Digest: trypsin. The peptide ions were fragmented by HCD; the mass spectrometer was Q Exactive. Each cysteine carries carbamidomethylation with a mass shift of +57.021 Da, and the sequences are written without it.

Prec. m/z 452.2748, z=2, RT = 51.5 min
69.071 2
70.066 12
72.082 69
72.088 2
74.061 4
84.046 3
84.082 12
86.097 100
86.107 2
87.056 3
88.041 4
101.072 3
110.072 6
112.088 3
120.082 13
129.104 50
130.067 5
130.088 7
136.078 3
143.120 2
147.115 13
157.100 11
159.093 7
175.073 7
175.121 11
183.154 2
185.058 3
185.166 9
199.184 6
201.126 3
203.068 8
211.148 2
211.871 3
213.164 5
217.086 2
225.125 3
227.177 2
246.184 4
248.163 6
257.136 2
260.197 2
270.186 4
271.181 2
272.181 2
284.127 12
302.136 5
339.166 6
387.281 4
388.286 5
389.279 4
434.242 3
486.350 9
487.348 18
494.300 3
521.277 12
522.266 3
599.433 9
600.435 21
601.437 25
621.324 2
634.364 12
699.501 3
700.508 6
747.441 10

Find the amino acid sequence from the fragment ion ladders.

Precursor (2+) at m/z 452.2748: neutral mass 902.535 Da.

The y ions, taken from the C-terminus, build up from water plus a proton (19.018):
y1 147.115: +128.097 = K
y2 248.163: +101.048 = T
y3 434.242: +186.079 = W
y4 521.277: +87.035 = S
y5 634.364: +113.087 = L/I
y6 747.441: +113.077 = L/I
What remains between the final y ion and the whole peptide (MH+)? 156.10 = possibly R, or G + V

The b series is read from the N-terminus and starts from a proton (1.007):
b 157.100: +156.093 = possibly R, or G + V
b 270.186: +113.086 = L/I

What the steps support is [156.093]LLSWTK; they leave the rest open. L is written for L/I.

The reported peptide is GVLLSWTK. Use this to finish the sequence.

156.093: GV, 156.090 by calculation
The peptide's calculated mass is 902.523 Da.

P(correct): 0.99
Marked peaks:
m/z 147.115: y(1)+ +K
m/z 248.163: y(2)+ +T
m/z 434.242: y(3)+ +W
m/z 521.277: y(4)+ +S
m/z 634.364: y(5)+ +L
m/z 747.441: y(6)+ +L
m/z 157.100: b(2)+ +GV
m/z 270.186: b(3)+ +L
m/z 130.088: y(1)-NH3+
m/z 129.104: a(2)+
m/z 185.166: VL-CO internal
m/z 199.184: LL-CO internal
m/z 201.126: LS internal
m/z 213.164: VL internal
m/z 227.177: LL internal
m/z 72.082: immonium V
m/z 74.061: immonium T
m/z 84.082: immonium K-NH3
m/z 86.097: immonium L/I
m/z 159.093: immonium W